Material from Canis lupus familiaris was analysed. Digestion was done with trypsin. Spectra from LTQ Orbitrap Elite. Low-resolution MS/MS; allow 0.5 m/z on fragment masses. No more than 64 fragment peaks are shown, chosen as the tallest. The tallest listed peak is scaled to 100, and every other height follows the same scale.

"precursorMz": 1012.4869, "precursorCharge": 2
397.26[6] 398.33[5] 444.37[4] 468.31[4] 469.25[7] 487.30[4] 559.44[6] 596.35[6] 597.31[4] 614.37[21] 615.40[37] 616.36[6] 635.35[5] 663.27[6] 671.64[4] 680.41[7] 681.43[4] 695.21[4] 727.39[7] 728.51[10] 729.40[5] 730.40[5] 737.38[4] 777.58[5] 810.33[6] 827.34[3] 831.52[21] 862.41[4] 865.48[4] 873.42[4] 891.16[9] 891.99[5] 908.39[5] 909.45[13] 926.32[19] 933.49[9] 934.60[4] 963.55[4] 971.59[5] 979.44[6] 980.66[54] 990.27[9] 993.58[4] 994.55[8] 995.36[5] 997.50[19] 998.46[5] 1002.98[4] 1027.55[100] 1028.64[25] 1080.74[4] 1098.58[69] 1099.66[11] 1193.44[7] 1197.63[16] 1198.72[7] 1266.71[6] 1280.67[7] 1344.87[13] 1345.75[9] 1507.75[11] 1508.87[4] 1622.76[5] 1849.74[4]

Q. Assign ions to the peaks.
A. [(444.37, "y4"), (559.44, "y5"), (663.27, "b6-NH3"), (680.41, "b6"), (681.43, "b6+i"), (810.33, "b7-NH3"), (827.34, "b7"), (831.52, "y8"), (908.39, "b8-H2O"), (909.45, "b8-NH3"), (926.32, "b8"), (979.44, "b9-H2O"), (997.50, "b9"), (998.46, "b9+i"), (1027.55, "y10"), (1028.64, "y10+i"), (1098.58, "y11"), (1099.66, "y11+i"), (1193.44, "b11"), (1197.63, "y12"), (1198.72, "y12+i"), (1344.87, "y13"), (1345.75, "y13+i"), (1507.75, "y14"), (1508.87, "y14+i"), (1849.74, "b18")]

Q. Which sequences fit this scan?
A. PSSMNYM(ox)VAPVTGNDVGIR
Certainty: near certain, 99%

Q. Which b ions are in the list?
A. b6, b7, b8, b9, b11 and b18.

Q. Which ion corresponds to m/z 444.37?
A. m/z 444.37, ion y4, the last 4 residues (VGIR), charge 1+.

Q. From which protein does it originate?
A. PDZ domain-containing protein (A0A8C0N9C7), residues 103 to 121 (shared; other genes: 3).